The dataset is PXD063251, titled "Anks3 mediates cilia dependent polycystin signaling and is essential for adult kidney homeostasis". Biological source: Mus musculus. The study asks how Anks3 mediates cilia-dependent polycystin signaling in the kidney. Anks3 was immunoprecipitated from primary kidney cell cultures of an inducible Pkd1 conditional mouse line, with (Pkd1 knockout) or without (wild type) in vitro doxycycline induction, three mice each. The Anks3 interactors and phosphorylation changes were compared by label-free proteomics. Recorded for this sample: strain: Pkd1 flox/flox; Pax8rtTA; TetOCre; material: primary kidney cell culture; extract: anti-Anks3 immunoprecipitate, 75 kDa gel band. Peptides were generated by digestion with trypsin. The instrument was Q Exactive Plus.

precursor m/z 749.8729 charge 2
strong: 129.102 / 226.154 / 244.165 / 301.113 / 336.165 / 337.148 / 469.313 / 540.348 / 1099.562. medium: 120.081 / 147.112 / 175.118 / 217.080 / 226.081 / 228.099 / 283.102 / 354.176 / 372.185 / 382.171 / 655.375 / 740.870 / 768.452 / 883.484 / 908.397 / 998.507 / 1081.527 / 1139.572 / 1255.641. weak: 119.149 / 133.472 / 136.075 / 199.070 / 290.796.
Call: ENGVTDDLDAPKPK
How sure: 0.99
Close rivals: none
Modified residues: none
Chemical formula: C63H103N17O25
Cleavages seen: 11 of 13
Source protein: ATP-dependent RNA helicase DDX50 (Ddx50, Q99MJ9)
Position in protein: 49-62
Protein's organism: Mus musculus
Residues the ladder does not order: E1-N2, P11-K12
Peak labels: 129.10 y1-H2O, 147.11 y1, 199.07 internal-TD-H2O, 217.08 internal-TD, 226.08 b2-H2O, 226.15 y2-H2O, 244.17 y2, 283.10 b3-H2O, 301.11 b3, 372.19 internal-NGVT, 382.17 b4-H2O, 469.31 y4, 540.35 y5, 655.38 y6, 740.87 parent-H2O++, 768.45 y7, 883.48 y8, 998.51 y9, 1099.56 y10, 1255.64 y12